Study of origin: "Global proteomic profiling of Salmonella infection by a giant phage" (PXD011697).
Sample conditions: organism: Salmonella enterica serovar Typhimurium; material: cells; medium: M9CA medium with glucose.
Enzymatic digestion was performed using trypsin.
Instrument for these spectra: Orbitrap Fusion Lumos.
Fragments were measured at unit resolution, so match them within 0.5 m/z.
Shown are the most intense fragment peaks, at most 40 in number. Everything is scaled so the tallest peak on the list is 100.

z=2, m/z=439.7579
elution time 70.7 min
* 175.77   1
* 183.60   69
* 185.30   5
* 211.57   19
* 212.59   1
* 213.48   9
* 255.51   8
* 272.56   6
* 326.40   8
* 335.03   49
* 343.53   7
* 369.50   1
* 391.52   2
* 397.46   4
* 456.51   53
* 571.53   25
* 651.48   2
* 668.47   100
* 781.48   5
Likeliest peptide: PLPDLAPR
Certainty: 0.99
Modified residues: none
Chemical formula: C40H67N11O11
Precursor error: -1.0 ppm
Bonds covered: 6 of 7
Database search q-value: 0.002
Peptide ends: one end was not made by the enzyme
Order not fixed by the main ion series: P7-R8
Identified fragments: 272.56 (y2); 343.53 (y3); 456.51 (y4); 571.53 (y5); 668.47 (y6); 335.03 (y6^2); 781.48 (y7); 391.52 (y7^2); 211.57 (b2); 255.51 (y2-NH3); 326.40 (y3-NH3); 651.48 (y6-NH3); 183.60 (a2)